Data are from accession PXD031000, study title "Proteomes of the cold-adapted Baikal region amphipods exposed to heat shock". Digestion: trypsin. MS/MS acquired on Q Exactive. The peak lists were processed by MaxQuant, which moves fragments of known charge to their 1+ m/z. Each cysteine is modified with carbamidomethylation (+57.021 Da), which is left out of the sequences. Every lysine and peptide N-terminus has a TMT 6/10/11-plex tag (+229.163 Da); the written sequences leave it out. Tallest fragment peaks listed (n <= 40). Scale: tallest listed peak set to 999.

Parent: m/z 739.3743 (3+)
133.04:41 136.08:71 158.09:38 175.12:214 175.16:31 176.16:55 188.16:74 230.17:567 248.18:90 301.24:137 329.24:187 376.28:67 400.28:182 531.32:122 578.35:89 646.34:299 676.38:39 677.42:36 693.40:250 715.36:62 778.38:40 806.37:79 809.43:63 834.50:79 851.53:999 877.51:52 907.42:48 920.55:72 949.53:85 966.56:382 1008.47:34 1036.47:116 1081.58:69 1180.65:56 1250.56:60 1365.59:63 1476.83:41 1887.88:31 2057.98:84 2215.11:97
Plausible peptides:
#1 VAMDCTEVDN[+0.9840]GYKVR	99%
Molecular formula: C88[13C]8H156N22[15N]2O31S2; Calculated mass: 2215.1019 Da; Mass error: -0.4 ppm; Cleavages seen: 11 of 14
Fragment assignments:
133.04 41 immonium C(cam)
136.08 71 immonium Y
158.09 38 y1-NH3+
175.12 214 y1+
175.16 31 n/a
176.16 55 n/a
188.16 74 n/a
230.17 567 cleaved tag
248.18 90 n/a
301.24 137 a1+
329.24 187 b1+
376.28 67 n/a
400.28 182 b2+
531.32 122 b3+
578.35 89 GYK internal
646.34 299 b4+
676.38 39 n/a
677.42 36 GYKV internal
693.40 250 n/a
715.36 62 n/a
778.38 40 a5+
806.37 79 b5+
809.43 63 n/a
834.50 79 y5-NH3+
851.53 999 y5+
877.51 52 n/a
907.42 48 b6+
920.55 72 n/a
949.53 85 y6-NH3+
966.56 382 y6+
1008.47 34 a7+
1036.47 116 b7+
1081.58 69 y7+
1180.65 56 y8+
1250.56 60 b9+
1365.59 63 b10+
1476.83 41 n/a
1887.88 31 y14+
2057.98 84 n/a
2215.11 97 n/a